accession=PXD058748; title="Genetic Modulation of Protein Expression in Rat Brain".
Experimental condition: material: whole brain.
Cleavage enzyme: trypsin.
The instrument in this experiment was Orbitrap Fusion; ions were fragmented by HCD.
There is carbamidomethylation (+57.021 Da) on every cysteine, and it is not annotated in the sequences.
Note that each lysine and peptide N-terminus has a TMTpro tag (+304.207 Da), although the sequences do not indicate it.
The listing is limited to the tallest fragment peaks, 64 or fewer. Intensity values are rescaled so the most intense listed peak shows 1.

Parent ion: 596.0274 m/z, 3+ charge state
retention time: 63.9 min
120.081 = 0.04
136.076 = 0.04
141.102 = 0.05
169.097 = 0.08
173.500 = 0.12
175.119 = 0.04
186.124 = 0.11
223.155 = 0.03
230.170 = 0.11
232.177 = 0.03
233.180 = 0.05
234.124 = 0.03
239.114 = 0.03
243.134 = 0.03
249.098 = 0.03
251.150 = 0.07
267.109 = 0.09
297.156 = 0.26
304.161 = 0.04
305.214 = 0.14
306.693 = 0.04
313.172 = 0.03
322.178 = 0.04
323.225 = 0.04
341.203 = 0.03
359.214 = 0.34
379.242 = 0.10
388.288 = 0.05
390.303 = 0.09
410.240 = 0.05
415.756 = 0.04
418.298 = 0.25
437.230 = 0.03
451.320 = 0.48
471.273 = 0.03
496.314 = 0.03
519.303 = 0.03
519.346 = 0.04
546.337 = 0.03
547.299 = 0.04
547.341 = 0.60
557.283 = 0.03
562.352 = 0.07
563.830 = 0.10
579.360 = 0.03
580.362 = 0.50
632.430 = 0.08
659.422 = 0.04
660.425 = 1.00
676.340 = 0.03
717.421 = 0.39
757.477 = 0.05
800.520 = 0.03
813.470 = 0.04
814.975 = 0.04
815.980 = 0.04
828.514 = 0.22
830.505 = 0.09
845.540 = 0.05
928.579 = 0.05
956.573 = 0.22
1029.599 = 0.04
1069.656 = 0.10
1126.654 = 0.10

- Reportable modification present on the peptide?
  No modification to report.

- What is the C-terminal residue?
  Lysine, written K.

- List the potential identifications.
  #1 IELPAQLHEK, 0.99

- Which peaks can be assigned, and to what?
  141.102 [internal-PA-CO], 169.097 [internal-PA], 223.155 [internal-LH-CO], 239.114 [internal-HE-CO], 243.134 [internal-EL], 249.098 [internal-HE-H2O], 251.150 [internal-LH], 267.109 [internal-HE], 297.156 [internal-PAQ], 305.214 [whole tag], 359.214 [y(3)(2+)], 390.303 [a(1)], 410.240 [internal-LPAQ], 415.756 [y(4)(2+)], 418.298 [b(1)], 451.320 [y(1)], 471.273 [y(5)-NH3(2+)], 519.346 [a(2)], 547.299 [internal-PAQLH], 547.341 [b(2)], 562.352 [y(2)-H2O], 563.830 [y(7)(2+)], 580.362 [y(2)], 632.430 [a(3)], 660.425 [b(3)], 676.340 [internal-PAQLHE], 717.421 [y(3)], 757.477 [b(4)], 800.520 [a(5)], 813.470 [y(4)-NH3], 828.514 [b(5)], 830.505 [y(4)], 928.579 [a(6)], 956.573 [b(6)], 1029.599 [y(6)], 1069.656 [b(7)], 1126.654 [y(7)]

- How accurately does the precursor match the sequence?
  Using the theoretical m/z of 596.0288, one obtains an error of -2.3 ppm.

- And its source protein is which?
  Dedicator of cytokinesis 9 (Dock9, F1LSM8), residues 713 to 722.

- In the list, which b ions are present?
  b1, b2, b3, b4, b5, b6 and b7.

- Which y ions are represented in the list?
  y1, y2, y3, y4, y6 and y7.